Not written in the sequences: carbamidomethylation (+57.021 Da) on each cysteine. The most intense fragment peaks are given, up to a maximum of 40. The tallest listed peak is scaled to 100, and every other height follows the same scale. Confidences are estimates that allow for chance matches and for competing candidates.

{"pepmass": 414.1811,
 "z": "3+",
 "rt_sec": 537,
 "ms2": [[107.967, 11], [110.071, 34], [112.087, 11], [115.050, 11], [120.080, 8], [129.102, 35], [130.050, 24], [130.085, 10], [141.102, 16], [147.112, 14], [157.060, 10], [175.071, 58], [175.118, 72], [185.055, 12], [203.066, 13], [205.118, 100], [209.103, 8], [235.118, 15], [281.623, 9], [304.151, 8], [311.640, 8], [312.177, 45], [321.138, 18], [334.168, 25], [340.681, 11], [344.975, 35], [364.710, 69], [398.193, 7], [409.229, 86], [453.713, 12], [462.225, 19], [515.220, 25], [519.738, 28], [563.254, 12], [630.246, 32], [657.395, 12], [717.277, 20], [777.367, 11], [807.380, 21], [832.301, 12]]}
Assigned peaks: 175.118 y1 +R; 312.177 y2 +H; 409.229 y3 +P; 205.118 y3²⁺; 340.681 y5²⁺ +RD; 398.193 y6²⁺ +D; 462.225 y7²⁺ +Q; 519.738 y8²⁺ +D; 563.254 y9²⁺ +S; 203.066 b2 +DS; 717.277 b6; 832.301 b7 +D; 777.367 y6-H2O; 453.713 y7-NH3²⁺; 185.055 b2-H2O; 175.071 a2; 235.118 int(PH); 515.220 int(DQDR); 110.071 immonium H; 112.087 immonium R-NH3
ID: DSDQDRDPHR, probability 0.99
Modified residues: none; Formula: C47H73N19O21; Explained intensity: 61%; Bonds covered: 9 of 9; Source protein: Caveolin-2 (CAV2, P51636)

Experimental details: Species of origin: Homo sapiens. Sample details: run type: fraction series; strain: HCCLM3; material: cells; health: hepatocellular carcinoma; method: Q Exactive, data-dependent LC-MS/MS. For these spectra the fragmentation method was HCD.